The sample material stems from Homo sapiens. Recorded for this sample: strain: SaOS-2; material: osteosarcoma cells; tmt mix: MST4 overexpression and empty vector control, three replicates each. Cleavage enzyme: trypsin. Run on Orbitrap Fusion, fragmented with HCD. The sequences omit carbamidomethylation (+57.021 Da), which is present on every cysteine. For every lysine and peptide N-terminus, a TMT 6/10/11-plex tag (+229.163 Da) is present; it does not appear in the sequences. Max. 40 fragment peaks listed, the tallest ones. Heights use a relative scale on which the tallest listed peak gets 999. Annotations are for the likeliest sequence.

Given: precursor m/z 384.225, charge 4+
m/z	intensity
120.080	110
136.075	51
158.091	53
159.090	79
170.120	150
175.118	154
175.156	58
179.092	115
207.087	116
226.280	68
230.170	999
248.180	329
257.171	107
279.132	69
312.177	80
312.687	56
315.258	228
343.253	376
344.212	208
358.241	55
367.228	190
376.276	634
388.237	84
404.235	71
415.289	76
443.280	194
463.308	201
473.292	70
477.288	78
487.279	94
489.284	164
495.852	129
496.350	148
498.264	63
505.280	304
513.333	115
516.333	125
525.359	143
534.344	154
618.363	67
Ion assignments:
- 230.170: whole tag
- 257.171: y2++
- 312.687: y3-H2O++
- 315.258: a1
- 343.253: b1
- 376.276: y1
- 513.333: y2
- 525.359: b3
Rank 1: ILS[Dehydrated]HTEEHK
Chance of being right: 45%
Other possibilities: ILSHTEE[Dehydrated]HK 20%; ILSHT[Dehydrated]EEHK 15%; something unlisted 20%
Protein match: Very-long-chain (3R)-3-hydroxyacyl-CoA dehydratase 2 (HACD2, Q6Y1H2) | Species: Homo sapiens | Measured neutral mass: 1532.871 Da